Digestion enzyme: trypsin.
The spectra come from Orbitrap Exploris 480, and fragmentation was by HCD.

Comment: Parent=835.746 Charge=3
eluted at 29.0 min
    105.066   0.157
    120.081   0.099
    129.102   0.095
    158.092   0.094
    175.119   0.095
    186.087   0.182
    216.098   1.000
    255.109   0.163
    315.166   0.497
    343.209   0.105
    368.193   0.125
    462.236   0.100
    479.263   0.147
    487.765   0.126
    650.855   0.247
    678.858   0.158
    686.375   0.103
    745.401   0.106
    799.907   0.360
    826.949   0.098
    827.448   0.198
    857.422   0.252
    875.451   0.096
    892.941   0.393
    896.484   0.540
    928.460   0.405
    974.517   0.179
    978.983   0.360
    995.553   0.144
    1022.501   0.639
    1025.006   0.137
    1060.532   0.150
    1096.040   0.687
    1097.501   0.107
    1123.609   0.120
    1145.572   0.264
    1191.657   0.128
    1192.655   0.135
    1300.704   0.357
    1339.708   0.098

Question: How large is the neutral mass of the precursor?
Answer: The calculation (m/z − 1.00728) × 3 returns 2504.216 Da.

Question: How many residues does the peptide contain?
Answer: 23 residues long.

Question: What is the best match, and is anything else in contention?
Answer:
1. SQVFSTAADNQPAVDIRICQGER (0.99)

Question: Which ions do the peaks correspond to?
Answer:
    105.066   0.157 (?)
    120.081   0.099 (F immonium)
    129.102   0.095 (?)
    158.092   0.094 (y1-NH3)
    175.119   0.095 (y1)
    186.087   0.182 (int(QG))
    216.098   1.000 (b2)
    255.109   0.163 (?)
    315.166   0.497 (b3)
    343.209   0.105 (?)
    368.193   0.125 (?)
    462.236   0.100 (b4)
    479.263   0.147 (?)
    487.765   0.126 (y8++)
    650.855   0.247 (?)
    678.858   0.158 (y12++)
    686.375   0.103 (?)
    745.401   0.106 (?)
    799.907   0.360 (y14++)
    826.949   0.098 (?)
    827.448   0.198 (?)
    857.422   0.252 (y15++)
    875.451   0.096 (?)
    892.941   0.393 (y16++)
    896.484   0.540 (?)
    928.460   0.405 (y17++)
    974.517   0.179 (y8)
    978.983   0.360 (y18++)
    995.553   0.144 (?)
    1022.501   0.639 (y19++)
    1025.006   0.137 (?)
    1060.532   0.150 (?)
    1096.040   0.687 (y20++)
    1097.501   0.107 (?)
    1123.609   0.120 (?)
    1145.572   0.264 (y21++)
    1191.657   0.128 (?)
    1192.655   0.135 (?)
    1300.704   0.357 (?)
    1339.708   0.098 (?)
Looks chimeric with: VGGATYQVPLEVDPAR, 2+, precursor 836.44. Ions: y3 (343.209), y8 (896.484), y9 (995.553), y10 (1123.609)